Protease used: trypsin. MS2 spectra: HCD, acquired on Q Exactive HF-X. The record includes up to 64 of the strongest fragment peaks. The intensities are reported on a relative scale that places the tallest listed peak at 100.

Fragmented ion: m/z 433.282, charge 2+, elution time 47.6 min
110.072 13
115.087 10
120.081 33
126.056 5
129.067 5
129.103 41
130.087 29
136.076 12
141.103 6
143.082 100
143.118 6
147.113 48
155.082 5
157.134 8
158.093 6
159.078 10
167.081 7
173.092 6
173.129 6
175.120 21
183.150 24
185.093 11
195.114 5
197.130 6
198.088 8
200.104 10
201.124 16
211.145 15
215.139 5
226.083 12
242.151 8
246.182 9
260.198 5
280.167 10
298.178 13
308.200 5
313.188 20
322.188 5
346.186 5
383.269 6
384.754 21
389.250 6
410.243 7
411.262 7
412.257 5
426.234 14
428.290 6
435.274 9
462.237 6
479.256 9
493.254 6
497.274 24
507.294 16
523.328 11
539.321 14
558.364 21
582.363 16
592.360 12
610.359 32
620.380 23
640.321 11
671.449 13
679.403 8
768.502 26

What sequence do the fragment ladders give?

The uncharged mass of the precursor at m/z 433.282 (2+) is 864.549 Da.

y ladder from the C-terminus, baseline water + proton = 19.018:
y1 147.113: +128.095 = K
y2 246.182: +99.069 = V
y? 558.364: +312.182 = residues not identified by this step
y? 671.449: +113.085 = L/I
y? 768.502: +97.053 = P
Delta (MH+ - last y): 97.05 = P

b series, reading in from the N-terminus, initial value a proton (1.007):
b2 195.114: +194.107 = a gap consistent with P + P
b3 308.200: +113.086 = L/I
b? 507.294: +199.094 = perhaps A + Q (order unknown)
b? 620.380: +113.086 = L/I
Subtract the last b ion from the whole peptide (MH+, less water): 227.17 = perhaps K + V (order unknown)

Result: PPL[199.094]LVK, incomplete where a mass is shown. L is written for L/I.

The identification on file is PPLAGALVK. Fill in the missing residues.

199.094: AGA, 199.096 by calculation
Its calculated mass is 864.543 Da, and the precursor gives 864.549.

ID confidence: firm, 99%
Matched peaks: 129.103: y1-H2O; 130.087: y1-NH3; 147.113: y1; 195.114: b2; 200.104: int AGA; 242.151: int LAG; 246.182: y2; 308.200: b3; 313.188: int LAGA; 384.754: y8++; 410.243: int PLAGA; 507.294: b6; 523.328: int PLAGAL; 558.364: y6; 620.380: b7; 671.449: y7; 768.502: y8